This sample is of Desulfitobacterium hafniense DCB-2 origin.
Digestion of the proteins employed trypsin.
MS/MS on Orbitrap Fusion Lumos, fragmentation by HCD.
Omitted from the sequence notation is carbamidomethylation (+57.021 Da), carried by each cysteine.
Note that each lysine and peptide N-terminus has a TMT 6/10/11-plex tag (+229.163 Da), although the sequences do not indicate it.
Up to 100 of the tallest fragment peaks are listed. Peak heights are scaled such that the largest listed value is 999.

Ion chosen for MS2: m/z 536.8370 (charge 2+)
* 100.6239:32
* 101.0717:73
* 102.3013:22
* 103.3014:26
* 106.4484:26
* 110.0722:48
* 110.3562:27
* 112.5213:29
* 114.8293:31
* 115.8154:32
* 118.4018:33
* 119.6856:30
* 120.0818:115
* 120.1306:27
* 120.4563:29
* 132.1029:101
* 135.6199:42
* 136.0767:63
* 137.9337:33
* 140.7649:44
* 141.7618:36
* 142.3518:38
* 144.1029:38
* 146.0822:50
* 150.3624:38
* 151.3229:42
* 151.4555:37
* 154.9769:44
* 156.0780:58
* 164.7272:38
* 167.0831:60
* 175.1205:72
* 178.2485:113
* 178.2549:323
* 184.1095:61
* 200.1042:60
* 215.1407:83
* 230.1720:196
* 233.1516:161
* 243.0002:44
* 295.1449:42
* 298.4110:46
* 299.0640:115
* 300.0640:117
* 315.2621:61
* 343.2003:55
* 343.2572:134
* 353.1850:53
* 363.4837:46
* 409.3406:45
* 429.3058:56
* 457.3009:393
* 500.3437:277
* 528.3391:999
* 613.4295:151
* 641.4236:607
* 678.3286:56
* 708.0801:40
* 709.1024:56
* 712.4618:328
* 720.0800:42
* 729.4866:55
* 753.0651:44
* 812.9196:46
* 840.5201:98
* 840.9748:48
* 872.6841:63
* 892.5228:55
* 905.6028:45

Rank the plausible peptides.
LNAIAQTL (confidence 99%)

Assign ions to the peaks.
132.1029: y1 | 233.1516: y2 | 343.2572: b1 | 457.3009: b2 | 528.3391: b3 | 641.4236: b4 | 712.4618: b5 | 840.5201: b6 | 215.1407: y2-H2O | 343.2003: y3-H2O | 315.2621: a1 | 429.3058: a2 | 500.3437: a3 | 613.4295: a4 | 200.1042: internal AQ | 101.0717: imm(Q) | 230.1720: cleaved tag

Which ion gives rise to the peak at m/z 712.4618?
The ion observed at m/z 712.4618 is b5. It represents the first 5 residues (LNAIA), charge 1+.

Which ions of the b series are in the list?
b1, b2, b3, b4, b5 and b6.